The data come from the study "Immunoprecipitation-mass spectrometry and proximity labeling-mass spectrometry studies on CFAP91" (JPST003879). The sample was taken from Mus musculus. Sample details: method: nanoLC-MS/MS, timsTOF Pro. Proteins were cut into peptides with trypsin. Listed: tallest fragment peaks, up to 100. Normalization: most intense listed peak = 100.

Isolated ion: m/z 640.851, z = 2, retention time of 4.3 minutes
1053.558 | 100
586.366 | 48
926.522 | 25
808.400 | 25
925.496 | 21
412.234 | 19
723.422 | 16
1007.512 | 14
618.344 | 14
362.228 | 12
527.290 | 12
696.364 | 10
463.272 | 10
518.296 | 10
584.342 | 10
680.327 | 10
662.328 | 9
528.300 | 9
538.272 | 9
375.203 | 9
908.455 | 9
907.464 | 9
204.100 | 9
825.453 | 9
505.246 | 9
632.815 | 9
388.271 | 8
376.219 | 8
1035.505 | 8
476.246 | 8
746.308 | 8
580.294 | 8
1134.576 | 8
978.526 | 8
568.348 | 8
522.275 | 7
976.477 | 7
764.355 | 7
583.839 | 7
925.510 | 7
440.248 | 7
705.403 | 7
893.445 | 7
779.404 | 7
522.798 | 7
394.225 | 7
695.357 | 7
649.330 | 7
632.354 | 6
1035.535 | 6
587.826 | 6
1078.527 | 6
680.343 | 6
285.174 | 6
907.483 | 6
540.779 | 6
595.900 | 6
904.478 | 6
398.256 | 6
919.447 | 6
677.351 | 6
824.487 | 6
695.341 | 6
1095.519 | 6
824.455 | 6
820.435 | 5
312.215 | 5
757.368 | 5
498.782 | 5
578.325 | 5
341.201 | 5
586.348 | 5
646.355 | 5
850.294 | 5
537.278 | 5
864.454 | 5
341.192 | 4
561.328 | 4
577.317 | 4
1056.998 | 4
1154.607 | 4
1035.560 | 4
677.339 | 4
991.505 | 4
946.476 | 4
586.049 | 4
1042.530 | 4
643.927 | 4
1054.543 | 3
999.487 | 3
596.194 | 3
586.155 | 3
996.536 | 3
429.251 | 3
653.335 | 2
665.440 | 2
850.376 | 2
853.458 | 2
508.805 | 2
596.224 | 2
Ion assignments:
m/z 586.348: y6
m/z 723.422: y7 +H
m/z 824.455: y8 +T
m/z 925.510: y9 +T
m/z 996.536: y10 +A
m/z 498.782: y10++
m/z 1053.558: y11 +G
m/z 527.290: y11++
m/z 583.839: y12++ +L
m/z 695.341: b7
m/z 893.445: b9 +PT
m/z 1035.535: b11 +AA
m/z 1134.576: b12 +V
m/z 568.348: y6-H2O
m/z 285.174: y6-NH3++
m/z 705.403: y7-H2O
m/z 907.483: y9-H2O
m/z 978.526: y10-H2O
m/z 1035.560: y11-H2O
m/z 677.339: b7-H2O
m/z 946.476: b10-H2O
m/z 440.248: int. PTAAV
m/z 584.342: y12++ isotope
Ranked matches:
* [+57.0215]-GLGATTHPTAAVK - 0.75
Precursor neutral mass: 1279.687 Da